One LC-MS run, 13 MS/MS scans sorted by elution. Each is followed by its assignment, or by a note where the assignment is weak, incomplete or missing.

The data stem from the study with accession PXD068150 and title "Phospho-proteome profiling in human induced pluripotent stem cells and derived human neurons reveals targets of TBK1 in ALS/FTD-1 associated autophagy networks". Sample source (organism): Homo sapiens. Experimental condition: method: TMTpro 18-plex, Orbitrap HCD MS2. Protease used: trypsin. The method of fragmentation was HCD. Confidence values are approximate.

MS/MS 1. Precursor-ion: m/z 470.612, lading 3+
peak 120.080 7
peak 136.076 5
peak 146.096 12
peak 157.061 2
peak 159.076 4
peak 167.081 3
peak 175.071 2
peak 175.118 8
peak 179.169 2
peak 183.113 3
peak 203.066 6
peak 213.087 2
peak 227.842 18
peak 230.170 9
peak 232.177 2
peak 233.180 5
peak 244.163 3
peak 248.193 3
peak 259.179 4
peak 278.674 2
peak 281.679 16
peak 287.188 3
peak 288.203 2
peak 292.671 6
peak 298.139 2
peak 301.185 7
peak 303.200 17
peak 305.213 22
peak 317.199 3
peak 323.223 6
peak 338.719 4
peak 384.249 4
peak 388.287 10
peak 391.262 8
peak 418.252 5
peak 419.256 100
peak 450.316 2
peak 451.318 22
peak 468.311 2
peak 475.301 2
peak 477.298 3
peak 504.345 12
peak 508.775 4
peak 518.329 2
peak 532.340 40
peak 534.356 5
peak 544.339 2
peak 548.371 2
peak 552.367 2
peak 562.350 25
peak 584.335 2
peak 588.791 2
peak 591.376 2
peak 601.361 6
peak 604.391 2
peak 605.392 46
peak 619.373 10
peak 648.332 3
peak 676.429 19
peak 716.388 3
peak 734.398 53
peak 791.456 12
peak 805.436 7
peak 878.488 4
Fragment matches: 451.318 y1, 534.356 y2, 605.392 y3, 303.200 y3^2+, 676.429 y4, 338.719 y4^2+, 791.456 y5, 878.488 y6, 419.256 b1, 532.340 b2, 619.373 b3, 734.398 b4, 805.436 b5, 601.361 b3-18, 716.388 b4-18, 391.262 a1, 504.345 a2, 591.376 a3, 175.071 int. SD-28, 203.066 int. SD, 305.213 tag ion
Proposed peptides:
#1 [TMTpro]-NLSDAAT[Dehydrated]K[TMTpro]	0.85
#2 another sequence or form	0.15
Protein: Catenin beta-1 (CTNNB1, P35222); Neutral mass: 1408.814 Da

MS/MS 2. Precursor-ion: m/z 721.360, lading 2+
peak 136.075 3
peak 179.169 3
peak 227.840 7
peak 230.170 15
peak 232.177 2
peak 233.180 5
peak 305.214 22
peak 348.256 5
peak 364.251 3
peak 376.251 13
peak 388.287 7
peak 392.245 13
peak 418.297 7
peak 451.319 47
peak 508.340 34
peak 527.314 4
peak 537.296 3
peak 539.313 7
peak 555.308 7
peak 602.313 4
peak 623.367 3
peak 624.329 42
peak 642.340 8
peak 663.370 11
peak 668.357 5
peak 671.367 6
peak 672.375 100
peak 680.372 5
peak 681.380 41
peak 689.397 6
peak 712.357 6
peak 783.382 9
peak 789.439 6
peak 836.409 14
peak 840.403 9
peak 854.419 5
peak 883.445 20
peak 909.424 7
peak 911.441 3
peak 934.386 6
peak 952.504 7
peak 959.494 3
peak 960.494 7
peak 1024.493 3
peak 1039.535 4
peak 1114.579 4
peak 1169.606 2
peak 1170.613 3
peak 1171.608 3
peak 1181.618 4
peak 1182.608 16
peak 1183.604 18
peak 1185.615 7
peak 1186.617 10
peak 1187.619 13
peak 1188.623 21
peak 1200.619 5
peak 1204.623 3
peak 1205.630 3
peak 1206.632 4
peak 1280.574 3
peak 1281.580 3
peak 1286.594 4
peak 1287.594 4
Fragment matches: 451.319 y1, 602.313 y2, 376.251 b1, 539.313 b2, 668.357 b3, 783.382 b4, 840.403 b5, 348.256 a1, 712.357 p-18^2+, 136.075 immonium Y, 305.214 tag ion
Proposed peptides:
#1 [TMTpro]-AYEDGC[Trioxidation]K[TMTpro]	0.90
Protein: Stress-induced-phosphoprotein 1 (STIP1, P31948); Neutral mass: 1440.705 Da

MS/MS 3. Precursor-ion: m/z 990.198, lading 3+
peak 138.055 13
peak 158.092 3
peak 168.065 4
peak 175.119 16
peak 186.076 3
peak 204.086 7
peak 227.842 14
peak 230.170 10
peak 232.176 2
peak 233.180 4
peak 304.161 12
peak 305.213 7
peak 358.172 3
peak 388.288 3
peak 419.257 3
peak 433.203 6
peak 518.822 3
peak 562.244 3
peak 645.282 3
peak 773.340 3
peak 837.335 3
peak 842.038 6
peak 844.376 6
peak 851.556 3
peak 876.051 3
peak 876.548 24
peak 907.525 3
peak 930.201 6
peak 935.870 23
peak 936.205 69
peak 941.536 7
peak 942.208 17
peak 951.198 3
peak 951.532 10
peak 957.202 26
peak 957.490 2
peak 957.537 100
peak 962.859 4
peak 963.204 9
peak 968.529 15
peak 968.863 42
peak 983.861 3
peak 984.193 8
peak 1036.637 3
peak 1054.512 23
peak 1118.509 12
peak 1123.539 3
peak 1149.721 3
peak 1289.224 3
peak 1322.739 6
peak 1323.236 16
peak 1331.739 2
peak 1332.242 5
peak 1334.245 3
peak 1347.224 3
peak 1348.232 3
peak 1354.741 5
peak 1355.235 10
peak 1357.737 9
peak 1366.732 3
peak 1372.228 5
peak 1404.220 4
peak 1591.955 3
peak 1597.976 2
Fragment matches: 175.119 y1, 304.161 y2, 433.203 y3, 562.244 y4, 837.335 y6, 1118.509 y9, 419.257 b1, 851.556 b2, 1036.637 b4, 518.822 b4^2+, 1149.721 b5, 842.038 b7^2+, 158.092 y1-17, 645.282 y5-64, 773.340 y6-64, 844.376 y7-64, 1054.512 y9-64, 876.548 b8-98^2+, 957.202 p-98^3+, 968.529 p-64^3+, 983.861 p-18^3+, 984.193 p-17^3+, 305.213 tag ion, 957.537 p-98^3+ 13C, 968.863 p-64^3+ 13C
Proposed peptides:
#1 [TMTpro]-NK[TMTpro]GQLTK[TMTpro]S[Phospho]PLAQM[Oxidation]EEER picked at isotope +1	0.99
Protein: Septin-7 (SEPTIN7, Q16181); Neutral mass: 2967.572 Da (M+1 peak)

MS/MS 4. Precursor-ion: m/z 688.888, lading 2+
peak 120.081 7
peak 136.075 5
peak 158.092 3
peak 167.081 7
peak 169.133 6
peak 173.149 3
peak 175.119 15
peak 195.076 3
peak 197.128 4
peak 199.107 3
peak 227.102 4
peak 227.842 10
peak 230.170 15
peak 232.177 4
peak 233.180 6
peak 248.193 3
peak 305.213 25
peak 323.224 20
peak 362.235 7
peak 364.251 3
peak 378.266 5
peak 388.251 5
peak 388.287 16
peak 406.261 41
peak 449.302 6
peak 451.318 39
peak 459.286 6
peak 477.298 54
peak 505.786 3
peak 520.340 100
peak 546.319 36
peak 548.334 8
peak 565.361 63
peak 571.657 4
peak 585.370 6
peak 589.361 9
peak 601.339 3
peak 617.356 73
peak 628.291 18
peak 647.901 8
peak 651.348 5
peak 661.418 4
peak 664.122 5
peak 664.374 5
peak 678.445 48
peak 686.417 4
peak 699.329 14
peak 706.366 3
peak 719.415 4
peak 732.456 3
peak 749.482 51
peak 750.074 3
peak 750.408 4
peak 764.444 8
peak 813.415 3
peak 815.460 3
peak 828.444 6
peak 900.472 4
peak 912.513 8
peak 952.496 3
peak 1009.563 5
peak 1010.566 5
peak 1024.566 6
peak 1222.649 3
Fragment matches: 451.318 y1, 565.361 y2, 678.445 y3, 749.482 y4, 900.472 y5, 406.261 b1, 477.298 b2, 628.291 b3, 699.329 b4, 548.334 y2-17, 661.418 y3-17, 732.456 y4-17, 459.286 b2-18, 378.266 a1, 449.302 a2, 305.213 tag ion
Proposed peptides:
#1 [TMTpro]-TAC[Trioxidation]AINK[TMTpro]	0.90
Neutral mass: 1375.761 Da

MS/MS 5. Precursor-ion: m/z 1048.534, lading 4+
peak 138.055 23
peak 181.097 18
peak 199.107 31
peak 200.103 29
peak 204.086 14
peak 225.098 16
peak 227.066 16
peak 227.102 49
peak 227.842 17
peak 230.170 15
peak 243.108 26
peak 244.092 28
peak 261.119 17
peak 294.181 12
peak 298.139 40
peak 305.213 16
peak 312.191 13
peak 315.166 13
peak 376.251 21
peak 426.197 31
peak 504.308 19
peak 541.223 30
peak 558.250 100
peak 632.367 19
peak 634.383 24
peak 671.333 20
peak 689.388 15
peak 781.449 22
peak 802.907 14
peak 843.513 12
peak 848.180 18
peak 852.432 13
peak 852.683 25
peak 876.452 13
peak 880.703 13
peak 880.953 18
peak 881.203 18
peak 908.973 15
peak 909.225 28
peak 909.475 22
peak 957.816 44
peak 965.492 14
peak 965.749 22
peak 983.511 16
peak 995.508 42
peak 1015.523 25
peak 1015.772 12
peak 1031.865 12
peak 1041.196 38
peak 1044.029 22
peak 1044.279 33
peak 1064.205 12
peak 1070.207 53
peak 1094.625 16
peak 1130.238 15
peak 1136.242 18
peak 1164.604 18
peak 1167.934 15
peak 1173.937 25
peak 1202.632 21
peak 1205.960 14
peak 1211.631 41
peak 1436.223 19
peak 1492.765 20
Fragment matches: 261.119 y2, 558.250 y5, 671.333 y6, 376.251 b1, 504.308 b2, 632.367 b3, 689.388 b4, 781.449 b10^2+, 1436.223 b20^2+, 957.816 b20^3+, 1492.765 b21^2+, 995.508 b21^3+, 1041.196 b22^3+, 1070.207 b23^3+, 1136.242 b25^3+, 1173.937 b26^3+, 1211.631 b27^3+, 243.108 y2-18, 244.092 y2-17, 541.223 y5-17, 965.492 y9-17, 1044.029 p-17^4+, 181.097 int. PT-18, 199.107 int. PT, 200.103 int. AQ, 225.098 int. HS, 227.102 int. PE, 294.181 int. PTL-18, 298.139 int. PEA, 312.191 int. PTL, 426.197 int. PEAQ, 305.213 tag ion, 1044.279 p-17^4+ 13C
Proposed peptides:
#1 [TMTpro]-AQQGPSAQGK[TMTpro]PTYFREEEEEIHSPTLLPEAQN picked at isotope +1	0.90
Protein: Protein lin-28 homolog A (LIN28A, Q9H9Z2); Neutral mass: 4190.107 Da (M+1 peak)

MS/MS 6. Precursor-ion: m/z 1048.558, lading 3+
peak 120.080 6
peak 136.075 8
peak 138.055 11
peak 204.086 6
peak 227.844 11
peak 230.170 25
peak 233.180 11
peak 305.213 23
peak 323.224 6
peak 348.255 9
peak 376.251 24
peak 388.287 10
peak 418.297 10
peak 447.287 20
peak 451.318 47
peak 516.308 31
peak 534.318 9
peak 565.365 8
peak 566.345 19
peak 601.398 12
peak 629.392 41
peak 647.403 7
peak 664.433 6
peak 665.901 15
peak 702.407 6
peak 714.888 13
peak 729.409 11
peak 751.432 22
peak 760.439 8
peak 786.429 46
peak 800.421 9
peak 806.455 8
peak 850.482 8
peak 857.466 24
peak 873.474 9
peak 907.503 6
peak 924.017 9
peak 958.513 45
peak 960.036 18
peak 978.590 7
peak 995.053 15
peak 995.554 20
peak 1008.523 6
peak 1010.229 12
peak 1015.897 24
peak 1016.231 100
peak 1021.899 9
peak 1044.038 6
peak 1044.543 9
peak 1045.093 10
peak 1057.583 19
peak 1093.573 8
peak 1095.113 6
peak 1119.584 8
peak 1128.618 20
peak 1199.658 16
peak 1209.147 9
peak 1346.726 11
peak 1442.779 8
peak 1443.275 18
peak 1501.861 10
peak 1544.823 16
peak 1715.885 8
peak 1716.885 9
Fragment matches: 451.318 y1, 566.345 y2, 729.409 y3, 786.429 y4, 857.466 y5, 958.513 y6, 1057.583 y7, 1128.618 y8, 1199.658 y9, 1346.726 y10, 1544.823 y12, 1715.885 y14, 1209.147 y18^2+, 376.251 b1, 447.287 b2, 714.888 b8^2+, 800.421 b10^2+, 1008.523 b14^2+, 1044.038 b15^2+, 1093.573 b16^2+, 516.308 b3-98, 629.392 b4-98, 665.901 b8-98^2+, 1501.861 b10-98, 751.432 b10-98^2+, 850.482 b12-98^2+, 924.017 b13-98^2+, 995.053 b15-98^2+, 1095.113 b17-98^2+, 348.255 a1, 1015.897 p-98^3+, 702.407 int. PGK[TMTpro]N[Deamidated], 873.474 int. PGK[TMTpro]N[Deamidated]GN, 120.080 immonium F, 136.075 immonium Y, 305.213 tag ion, 995.554 b15-98^2+ 13C, 1044.543 b15^2+ 13C, 1716.885 y14 13C
Proposed peptides:
#1 [TMTpro]-AAS[Phospho]LPGK[TMTpro]N[Deamidated]GNPTFAAVTAGYDK[TMTpro]	0.90
Protein: Transmembrane protein 131 (TMEM131, Q92545); Neutral mass: 3142.652 Da

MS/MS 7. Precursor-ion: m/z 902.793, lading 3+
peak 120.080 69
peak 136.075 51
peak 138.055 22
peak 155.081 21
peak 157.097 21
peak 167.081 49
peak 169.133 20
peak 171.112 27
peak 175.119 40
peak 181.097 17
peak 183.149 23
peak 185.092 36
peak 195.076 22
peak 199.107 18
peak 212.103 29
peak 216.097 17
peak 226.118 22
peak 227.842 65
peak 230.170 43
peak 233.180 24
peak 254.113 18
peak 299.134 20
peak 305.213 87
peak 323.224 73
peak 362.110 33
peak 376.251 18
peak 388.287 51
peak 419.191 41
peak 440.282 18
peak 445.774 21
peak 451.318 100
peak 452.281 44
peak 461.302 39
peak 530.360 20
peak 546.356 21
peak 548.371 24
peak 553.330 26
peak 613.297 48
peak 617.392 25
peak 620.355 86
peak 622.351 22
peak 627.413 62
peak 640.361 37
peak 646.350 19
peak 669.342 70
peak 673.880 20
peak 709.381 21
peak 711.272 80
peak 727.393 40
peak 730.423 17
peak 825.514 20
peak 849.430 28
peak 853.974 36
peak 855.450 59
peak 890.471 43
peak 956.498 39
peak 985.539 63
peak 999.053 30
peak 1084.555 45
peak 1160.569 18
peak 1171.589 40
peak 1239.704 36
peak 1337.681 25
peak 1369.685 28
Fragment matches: 711.272 y6, 1337.681 y9, 669.342 y9^2+, 452.281 b1, 553.330 b2, 640.361 b3, 727.393 b4, 855.450 b5, 956.498 b6, 1084.555 b7, 1171.589 b8, 1369.685 b10, 419.191 y4-98, 613.297 y6-98, 1239.704 y9-98, 620.355 y9-98^2+, 622.351 b3-18, 709.381 b4-18, 362.110 int. PPS[Phospho], 627.413 int. PPK[TMTpro], 825.514 int. PTPPK[TMTpro], 120.080 immonium F, 305.213 tag ion
Proposed peptides:
#1 [TMTpro]-FTSSQTQSPTPPK[TMTpro]PPS[Phospho]PSF	0.90
#2 [TMTpro]-FTSSQTQSPTPPK[TMTpro]PPSPS[Phospho]F	0.05
Protein: La-related protein 4B (LARP4B, Q92615); Neutral mass: 2705.357 Da; Termini: one end was not made by the enzyme

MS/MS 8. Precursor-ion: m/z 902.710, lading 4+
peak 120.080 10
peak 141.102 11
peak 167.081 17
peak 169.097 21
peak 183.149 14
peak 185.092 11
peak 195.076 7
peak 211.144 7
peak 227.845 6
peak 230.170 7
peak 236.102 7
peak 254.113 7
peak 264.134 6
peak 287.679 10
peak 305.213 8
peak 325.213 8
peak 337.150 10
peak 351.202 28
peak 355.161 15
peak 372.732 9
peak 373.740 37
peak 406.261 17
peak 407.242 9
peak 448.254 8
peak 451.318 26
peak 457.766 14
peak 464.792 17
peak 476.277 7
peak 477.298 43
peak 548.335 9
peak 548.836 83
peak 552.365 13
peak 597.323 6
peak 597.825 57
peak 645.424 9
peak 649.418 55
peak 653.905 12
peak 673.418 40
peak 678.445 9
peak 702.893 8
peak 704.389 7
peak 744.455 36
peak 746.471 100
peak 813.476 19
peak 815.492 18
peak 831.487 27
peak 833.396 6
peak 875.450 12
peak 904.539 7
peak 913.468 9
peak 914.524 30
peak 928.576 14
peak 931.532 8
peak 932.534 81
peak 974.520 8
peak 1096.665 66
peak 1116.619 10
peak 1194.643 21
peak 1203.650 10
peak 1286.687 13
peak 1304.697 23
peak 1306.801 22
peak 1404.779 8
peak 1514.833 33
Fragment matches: 451.318 y1, 678.445 y3, 476.277 b2, 704.389 b4, 875.450 b6, 974.520 b7, 120.080 immonium F, 305.213 tag ion
Proposed peptides:
#1 [TMTpro]-GNIDGNVSC[Carbamidomethyl]SENLVANTARS[Phospho]PQFINLK[TMTpro] picked at isotope +1	0.25
#2 [TMTpro]-GNIDGNVS[Phospho]C[Carbamidomethyl]SENLVANTARSPQFINLK[TMTpro] picked at isotope +1	0.20
#3 [TMTpro]-GNIDGNVSC[Carbamidomethyl]S[Phospho]ENLVANTARSPQFINLK[TMTpro] picked at isotope +1	0.10
#4 another sequence or form	0.45
Neutral mass: 3606.811 Da (M+1 peak)

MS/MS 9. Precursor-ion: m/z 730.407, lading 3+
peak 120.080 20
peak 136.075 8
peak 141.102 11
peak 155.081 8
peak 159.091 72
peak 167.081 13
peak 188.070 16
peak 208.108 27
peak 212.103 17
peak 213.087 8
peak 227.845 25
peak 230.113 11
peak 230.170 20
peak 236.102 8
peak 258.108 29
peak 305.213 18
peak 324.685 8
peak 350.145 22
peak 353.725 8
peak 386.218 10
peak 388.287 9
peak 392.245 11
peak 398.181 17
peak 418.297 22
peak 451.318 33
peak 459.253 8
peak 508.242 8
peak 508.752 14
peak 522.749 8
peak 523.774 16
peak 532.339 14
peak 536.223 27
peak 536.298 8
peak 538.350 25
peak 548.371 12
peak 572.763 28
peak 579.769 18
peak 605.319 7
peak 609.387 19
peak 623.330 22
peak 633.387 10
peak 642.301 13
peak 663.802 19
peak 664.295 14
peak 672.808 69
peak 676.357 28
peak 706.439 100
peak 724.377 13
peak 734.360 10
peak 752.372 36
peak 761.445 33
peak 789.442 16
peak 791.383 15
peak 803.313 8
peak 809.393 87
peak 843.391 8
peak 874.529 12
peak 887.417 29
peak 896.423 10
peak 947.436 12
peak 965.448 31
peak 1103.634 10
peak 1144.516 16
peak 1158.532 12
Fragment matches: 451.318 y1, 538.350 y2, 609.387 y3, 706.439 y4, 353.725 y4^2+, 392.245 b1, 887.417 b5, 1144.516 b7, 676.357 b4-98, 789.442 b5-98, 305.213 tag ion
Proposed peptides:
#1 [TMTpro]-SNS[Phospho]TIQEILIPASK[TMTpro]	0.65
#2 [TMTpro]-SNST[Phospho]IQEILIPASK[TMTpro]	0.30
Protein: Far upstream element-binding protein 3 (FUBP3, Q96I24); Neutral mass: 2188.199 Da

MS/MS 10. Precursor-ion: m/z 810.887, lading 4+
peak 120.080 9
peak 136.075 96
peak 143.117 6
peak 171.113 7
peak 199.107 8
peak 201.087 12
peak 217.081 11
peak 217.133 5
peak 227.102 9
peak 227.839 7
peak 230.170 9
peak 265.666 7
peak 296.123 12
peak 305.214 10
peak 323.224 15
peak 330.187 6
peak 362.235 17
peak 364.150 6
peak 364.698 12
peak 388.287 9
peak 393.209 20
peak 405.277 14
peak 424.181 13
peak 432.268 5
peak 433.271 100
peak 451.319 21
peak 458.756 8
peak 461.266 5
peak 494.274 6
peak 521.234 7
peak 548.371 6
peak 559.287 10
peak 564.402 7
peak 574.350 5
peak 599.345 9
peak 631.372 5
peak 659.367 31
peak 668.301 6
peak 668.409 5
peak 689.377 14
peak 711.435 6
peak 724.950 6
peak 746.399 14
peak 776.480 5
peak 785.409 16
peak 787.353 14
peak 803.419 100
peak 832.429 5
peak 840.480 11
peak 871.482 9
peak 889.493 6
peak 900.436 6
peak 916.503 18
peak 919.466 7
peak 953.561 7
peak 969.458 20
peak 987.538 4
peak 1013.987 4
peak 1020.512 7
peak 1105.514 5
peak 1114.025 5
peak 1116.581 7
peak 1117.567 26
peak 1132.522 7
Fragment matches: 362.235 b1, 433.271 b2, 659.367 b4, 746.399 b5, 803.419 b6, 916.503 b7, 987.538 b8, 1116.581 b9, 217.081 y2-18, 1013.987 y15-98^2+, 1114.025 y17-98^2+, 785.409 b6-18, 405.277 a2, 631.372 a4, 143.117 int. GL-28, 171.113 int. GL, 199.107 int. PE-28, 201.087 int. AE, 227.102 int. PE, 364.150 int. AEY, 120.080 immonium F, 136.075 immonium Y, 305.214 tag ion
Proposed peptides:
#1 [TMTpro]-GAPESGLAEYLFDK[TMTpro]HTLGDS[Phospho]DNES	0.65
#2 [TMTpro]-GAPESGLAEYLFDK[TMTpro]HT[Phospho]LGDSDNES	0.20
#3 [TMTpro]-GAPESGLAEYLFDK[TMTpro]HTLGDSDNES[Phospho]	0.05
Protein: Ferritin heavy chain (FTH1, P02794); Neutral mass: 3239.519 Da

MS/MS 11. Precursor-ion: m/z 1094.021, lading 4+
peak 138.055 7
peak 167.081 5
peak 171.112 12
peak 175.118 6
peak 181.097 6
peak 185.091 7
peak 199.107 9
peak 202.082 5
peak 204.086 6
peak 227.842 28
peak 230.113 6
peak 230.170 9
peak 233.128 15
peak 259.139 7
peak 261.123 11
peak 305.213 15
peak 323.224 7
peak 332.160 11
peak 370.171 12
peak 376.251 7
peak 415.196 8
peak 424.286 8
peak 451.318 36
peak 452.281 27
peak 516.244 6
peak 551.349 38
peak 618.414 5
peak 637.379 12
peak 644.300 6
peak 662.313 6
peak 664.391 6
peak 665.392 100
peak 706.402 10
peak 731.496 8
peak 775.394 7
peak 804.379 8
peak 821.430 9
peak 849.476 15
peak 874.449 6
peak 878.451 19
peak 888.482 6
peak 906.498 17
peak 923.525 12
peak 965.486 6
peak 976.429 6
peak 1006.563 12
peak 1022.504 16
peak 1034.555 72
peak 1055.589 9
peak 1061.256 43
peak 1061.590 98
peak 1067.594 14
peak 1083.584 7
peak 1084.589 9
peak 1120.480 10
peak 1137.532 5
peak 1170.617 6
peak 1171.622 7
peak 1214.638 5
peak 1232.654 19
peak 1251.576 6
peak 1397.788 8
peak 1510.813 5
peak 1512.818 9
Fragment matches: 451.318 y1, 637.379 y3, 804.379 y4, 976.429 y6, 1120.480 y8, 452.281 b1, 551.349 b2, 665.392 b3, 849.476 b5, 906.498 b6, 1034.555 b7, 1232.654 b9, 706.402 y4-98, 821.430 y5-98, 878.451 y6-98, 965.486 y7-98, 1022.504 y8-98, 1137.532 y9-98, 1251.576 y10-98, 888.482 b6-18, 1214.638 b9-18, 424.286 a1, 1006.563 a7, 167.081 int. PS-18, 171.112 int. PT-28, 181.097 int. PT-18, 185.091 int. PS, 199.107 int. PT, 202.082 int. SN, 230.113 int. TQ, 233.128 int. PY-28, 261.123 int. PY, 332.160 int. PYA, 370.171 int. PSGQ, 662.313 int. PYATTQ, 305.213 tag ion
Proposed peptides:
#1 [TMTpro]-FVNPSGQPTPYATTQLIQSNLSNNM[Oxidation]NN[Deamidated]GSGDS[Phospho]GEK[TMTpro]	0.85
#2 another sequence or form	0.15
Protein: Roundabout homolog 1 (ROBO1, Q9Y6N7); Neutral mass: 4372.055 Da

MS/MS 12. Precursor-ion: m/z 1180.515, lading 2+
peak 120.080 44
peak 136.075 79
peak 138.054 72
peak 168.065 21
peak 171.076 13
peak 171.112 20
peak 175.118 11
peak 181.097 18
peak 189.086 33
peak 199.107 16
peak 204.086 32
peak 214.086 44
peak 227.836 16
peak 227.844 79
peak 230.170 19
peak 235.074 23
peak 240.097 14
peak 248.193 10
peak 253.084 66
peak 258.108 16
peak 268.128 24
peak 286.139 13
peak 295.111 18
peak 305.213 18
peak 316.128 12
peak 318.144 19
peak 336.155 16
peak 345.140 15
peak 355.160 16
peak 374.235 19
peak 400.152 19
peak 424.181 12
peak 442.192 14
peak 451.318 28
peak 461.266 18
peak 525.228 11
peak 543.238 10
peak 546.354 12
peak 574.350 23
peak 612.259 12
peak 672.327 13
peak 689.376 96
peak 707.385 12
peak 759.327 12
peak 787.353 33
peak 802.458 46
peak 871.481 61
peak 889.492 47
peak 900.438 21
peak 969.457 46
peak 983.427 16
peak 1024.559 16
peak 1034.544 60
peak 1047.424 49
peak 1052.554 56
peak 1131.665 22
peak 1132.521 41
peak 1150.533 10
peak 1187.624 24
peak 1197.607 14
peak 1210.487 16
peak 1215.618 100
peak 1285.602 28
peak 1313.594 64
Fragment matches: 253.084 y2, 400.152 y3, 1047.424 y10, 1210.487 y11, 672.327 b3, 787.353 b4, 900.438 b5, 1150.533 b7, 1313.594 b8, 189.086 y2-64, 235.074 y2-18, 336.155 y3-64, 983.427 y10-64, 461.266 b2-98, 574.350 b3-98, 689.376 b4-98, 802.458 b5-98, 889.492 b6-98, 969.457 b6-18, 1052.554 b7-98, 1132.521 b7-18, 1215.618 b8-98, 1285.602 a8, 171.112 int. PT-28, 181.097 int. PT-18, 199.107 int. PT, 268.128 int. PTS-18, 286.139 int. PTS, 295.111 int. FM[Oxidation], 120.080 immonium F, 136.075 immonium Y, 305.213 tag ion
Proposed peptides:
#1 [TMTpro]-S[Phospho]SLDLSYYPTSSSTSFM[Oxidation]S	0.55
#2 [TMTpro]-SS[Phospho]LDLSYYPTSSSTSFM[Oxidation]S	0.40
Protein: Emerin (EMD, P50402); Neutral mass: 2359.015 Da

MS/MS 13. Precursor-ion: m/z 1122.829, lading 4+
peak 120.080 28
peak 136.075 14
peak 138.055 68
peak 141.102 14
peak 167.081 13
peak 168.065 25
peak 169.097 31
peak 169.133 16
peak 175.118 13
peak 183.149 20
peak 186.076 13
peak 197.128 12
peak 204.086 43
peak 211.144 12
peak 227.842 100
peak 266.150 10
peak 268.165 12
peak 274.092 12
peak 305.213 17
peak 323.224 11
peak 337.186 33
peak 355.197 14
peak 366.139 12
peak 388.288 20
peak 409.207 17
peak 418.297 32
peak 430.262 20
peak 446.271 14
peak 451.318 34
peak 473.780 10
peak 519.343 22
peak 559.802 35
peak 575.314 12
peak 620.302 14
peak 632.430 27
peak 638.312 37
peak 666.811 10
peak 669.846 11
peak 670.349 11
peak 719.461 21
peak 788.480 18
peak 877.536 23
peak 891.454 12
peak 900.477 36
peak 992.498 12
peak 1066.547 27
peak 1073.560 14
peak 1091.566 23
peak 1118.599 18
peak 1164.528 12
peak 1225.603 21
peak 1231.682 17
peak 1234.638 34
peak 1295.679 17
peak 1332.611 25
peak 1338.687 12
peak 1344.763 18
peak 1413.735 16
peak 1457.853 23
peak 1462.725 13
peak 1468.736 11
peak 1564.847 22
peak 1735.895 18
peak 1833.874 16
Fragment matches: 175.118 y1, 446.271 y4, 575.314 y5, 900.477 y8, 1164.528 y10, 1332.611 y12, 666.811 y12^2+, 1833.874 y17, 1462.725 y28^2+, 418.297 b1, 519.343 b2, 632.430 b3, 719.461 b4, 877.536 b6, 1066.547 y10-98, 1234.638 y12-98, 1468.736 y14-98, 1735.895 y17-98, 1413.735 y28-98^2+, 788.480 b5-18, 266.150 int. PAP, 268.165 int. VPA, 355.197 int. PGVT, 409.207 int. PPVD, 638.312 int. PPVDTQ, 120.080 immonium F, 305.213 tag ion
Proposed peptides:
#1 [TMTpro]-LTLSSAC[Carbamidomethyl]DGLLQPPVDTQPGVTVPAVSFPAPS[Phospho]PVEESALR picked at isotope +1	0.90
Protein: WD repeat-containing protein 62 (WDR62, O43379); Neutral mass: 4487.287 Da (M+1 peak)